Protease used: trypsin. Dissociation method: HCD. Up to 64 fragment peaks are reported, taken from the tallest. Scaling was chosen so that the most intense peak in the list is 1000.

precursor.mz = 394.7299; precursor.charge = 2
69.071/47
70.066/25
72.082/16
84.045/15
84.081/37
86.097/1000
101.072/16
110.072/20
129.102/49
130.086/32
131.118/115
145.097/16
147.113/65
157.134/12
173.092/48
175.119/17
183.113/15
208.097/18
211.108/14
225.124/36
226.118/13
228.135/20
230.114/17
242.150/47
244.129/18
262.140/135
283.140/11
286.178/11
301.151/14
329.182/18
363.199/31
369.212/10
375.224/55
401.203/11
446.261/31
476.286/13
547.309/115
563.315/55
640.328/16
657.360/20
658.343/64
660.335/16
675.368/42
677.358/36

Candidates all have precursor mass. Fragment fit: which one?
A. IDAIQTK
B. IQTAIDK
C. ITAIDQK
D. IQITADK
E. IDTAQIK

Chosen: B (IQTAIDK).

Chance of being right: 99%
Annotated peaks:
84.045: immonium Q-NH3
84.081: immonium K-NH3
86.097: immonium L/I
101.072: immonium Q
129.102: y1-H2O
130.086: y1-NH3
145.097: internal TA-CO
147.113: y1
173.092: internal TA
225.124: b2-NH3
230.114: internal QT
242.150: b2
244.129: y2-H2O
262.140: y2
283.140: internal QTA-H2O
286.178: internal TAI
301.151: internal QTA
329.182: y6-H2O++
375.224: y3
401.203: internal TAID
446.261: y4
547.309: y5
657.360: y6-H2O
658.343: y6-NH3
675.368: y6
Probably co-isolated: LNSLTSR (2+), giving y1 175.119, b2 228.135, y3 363.199, y4 476.286, y5 563.315, y6 677.358